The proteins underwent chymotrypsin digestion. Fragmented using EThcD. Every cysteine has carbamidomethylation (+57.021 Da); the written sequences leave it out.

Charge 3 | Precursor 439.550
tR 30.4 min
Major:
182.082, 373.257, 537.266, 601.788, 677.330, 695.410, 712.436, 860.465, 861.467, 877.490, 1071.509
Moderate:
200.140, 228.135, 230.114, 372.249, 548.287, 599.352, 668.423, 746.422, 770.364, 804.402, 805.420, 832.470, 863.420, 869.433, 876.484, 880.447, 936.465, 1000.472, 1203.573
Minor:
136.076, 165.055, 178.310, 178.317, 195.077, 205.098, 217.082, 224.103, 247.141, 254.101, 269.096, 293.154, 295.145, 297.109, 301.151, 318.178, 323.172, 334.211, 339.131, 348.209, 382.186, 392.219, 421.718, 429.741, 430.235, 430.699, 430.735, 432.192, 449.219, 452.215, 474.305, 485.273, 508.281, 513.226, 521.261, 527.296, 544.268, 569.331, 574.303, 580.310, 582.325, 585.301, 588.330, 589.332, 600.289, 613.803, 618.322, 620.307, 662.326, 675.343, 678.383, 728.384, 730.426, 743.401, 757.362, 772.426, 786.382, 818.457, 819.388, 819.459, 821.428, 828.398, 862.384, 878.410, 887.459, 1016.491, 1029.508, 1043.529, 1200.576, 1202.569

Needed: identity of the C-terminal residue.
Leucine or isoleucine, i.e. L/I.

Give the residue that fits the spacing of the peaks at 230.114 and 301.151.
A residue mass of 71.037, that of alanine (A), matches the observed gap of 71.037.

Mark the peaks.
786.382  y6
1016.491  y8 +MV
544.268  y9^2+ +A
382.186  z3 +HEL
513.226  z4 +M
770.364  z6 +EK
869.433  z7 +V
1000.472  z8 +M
1071.509  z9 +A
600.289  z10^2+ +Q
230.114  b2 +TQ
301.151  b3 +A
432.192  b4 +M
247.141  c2 +TQ
318.178  c3 +A
449.219  c4 +M
548.287  c5 +V
677.330  c6 +E
805.420  c7 +K
936.465  c8 +M
537.266  c9^2+ +H
1202.569  c10 +E
601.788  c10^2+
1200.576  z10+H

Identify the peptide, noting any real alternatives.
1) TQAMVEKMHEL [very strong]

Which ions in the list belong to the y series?
y6, y8 and y9.

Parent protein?
Protein FAM151A (FAM151A, Q8WW52), residues 224 to 234.

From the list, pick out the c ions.
c2, c3, c4, c5, c6, c7, c8, c9 and c10.